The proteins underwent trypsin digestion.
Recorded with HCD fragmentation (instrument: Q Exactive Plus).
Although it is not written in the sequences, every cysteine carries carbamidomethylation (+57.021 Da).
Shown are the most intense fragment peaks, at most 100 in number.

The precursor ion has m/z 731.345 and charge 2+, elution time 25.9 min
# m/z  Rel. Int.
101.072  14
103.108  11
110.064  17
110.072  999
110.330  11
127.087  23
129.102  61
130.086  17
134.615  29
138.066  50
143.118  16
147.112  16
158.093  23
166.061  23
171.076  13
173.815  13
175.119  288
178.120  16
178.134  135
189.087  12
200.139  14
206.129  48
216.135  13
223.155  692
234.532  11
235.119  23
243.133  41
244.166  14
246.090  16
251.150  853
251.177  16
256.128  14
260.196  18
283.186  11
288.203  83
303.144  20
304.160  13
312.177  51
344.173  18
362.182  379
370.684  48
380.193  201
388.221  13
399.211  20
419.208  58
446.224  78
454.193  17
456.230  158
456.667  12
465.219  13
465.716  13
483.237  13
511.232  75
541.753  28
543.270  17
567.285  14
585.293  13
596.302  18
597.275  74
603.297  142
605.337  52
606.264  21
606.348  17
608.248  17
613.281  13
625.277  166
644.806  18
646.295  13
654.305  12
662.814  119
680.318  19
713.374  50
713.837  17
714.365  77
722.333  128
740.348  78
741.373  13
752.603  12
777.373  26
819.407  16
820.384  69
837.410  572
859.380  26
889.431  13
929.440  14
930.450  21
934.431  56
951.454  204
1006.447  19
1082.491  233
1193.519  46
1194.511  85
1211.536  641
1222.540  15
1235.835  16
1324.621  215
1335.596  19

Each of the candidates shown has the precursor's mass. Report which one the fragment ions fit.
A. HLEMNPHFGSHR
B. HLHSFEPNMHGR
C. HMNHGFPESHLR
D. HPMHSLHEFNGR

Which one? A, HLEMNPHFGSHR. The counts of b and y ions that match are 23 for A, 6 for B, 4 for C and 4 for D.

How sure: 99%
Labelled peaks: 175.119 -> y1, 312.177 -> y2, 399.211 -> y3, 456.230 -> y4, 603.297 -> y5, 740.348 -> y6, 370.684 -> y6++, 837.410 -> y7, 419.208 -> y7++, 951.454 -> y8, 1082.491 -> y9, 541.753 -> y9++, 1211.536 -> y10, 606.264 -> y10++, 1324.621 -> y11, 662.814 -> y11++, 251.150 -> b2, 380.193 -> b3, 511.232 -> b4, 625.277 -> b5, 722.333 -> b6, 859.380 -> b7, 1006.447 -> b8, 158.093 -> y1-NH3, 585.293 -> y5-H2O, 819.407 -> y7-H2O, 820.384 -> y7-NH3, 934.431 -> y8-NH3, 1193.519 -> y10-H2O, 1194.511 -> y10-NH3, 597.275 -> y10-H2O++, 654.305 -> y11-NH3++, 362.182 -> b3-H2O, 608.248 -> b5-NH3, 223.155 -> a2, 483.237 -> a4, 235.119 -> internal PH, 243.133 -> internal LE, 246.090 -> internal MN, 110.072 -> immonium H